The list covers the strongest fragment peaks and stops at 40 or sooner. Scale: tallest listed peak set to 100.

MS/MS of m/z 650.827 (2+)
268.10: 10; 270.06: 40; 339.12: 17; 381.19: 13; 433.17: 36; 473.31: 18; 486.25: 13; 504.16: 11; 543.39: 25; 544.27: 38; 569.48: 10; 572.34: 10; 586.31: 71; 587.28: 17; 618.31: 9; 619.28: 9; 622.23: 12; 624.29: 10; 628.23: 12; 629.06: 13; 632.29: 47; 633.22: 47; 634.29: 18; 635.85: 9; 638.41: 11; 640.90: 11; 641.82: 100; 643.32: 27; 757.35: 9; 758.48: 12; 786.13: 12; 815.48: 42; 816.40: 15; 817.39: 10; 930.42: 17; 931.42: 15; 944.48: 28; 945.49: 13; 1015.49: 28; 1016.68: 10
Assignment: (fo)-EKAEGDVAALNR - 90%
Share of listed intensity explained: 48%
Backbone bonds with an ion: 8 of 11
Protein: Tropomyosin alpha-4 chain (TPM4, P67936)
Position in protein: 43-54
Measured neutral mass: 1299.639 Da
Ion assignments:
m/z 268.10: b2-18
m/z 339.12: b3-18
m/z 473.31: y4
m/z 486.25: b4
m/z 543.39: b5
m/z 544.27: y5
m/z 572.34: y11^2
m/z 641.82: parent-18^2
m/z 643.32: y6
m/z 757.35: b7
m/z 758.48: y7
m/z 815.48: y8
m/z 816.40: y8 isotope
m/z 944.48: y9
m/z 945.49: y9 isotope
m/z 1015.49: y10
m/z 1016.68: y10 isotope

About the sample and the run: The analysed material came from Homo sapiens. Protease for the digest: trypsin. Peptides were fragmented with CID and the spectra were recorded on LTQ Orbitrap Elite. Fragment m/z values are accurate only to about 0.5.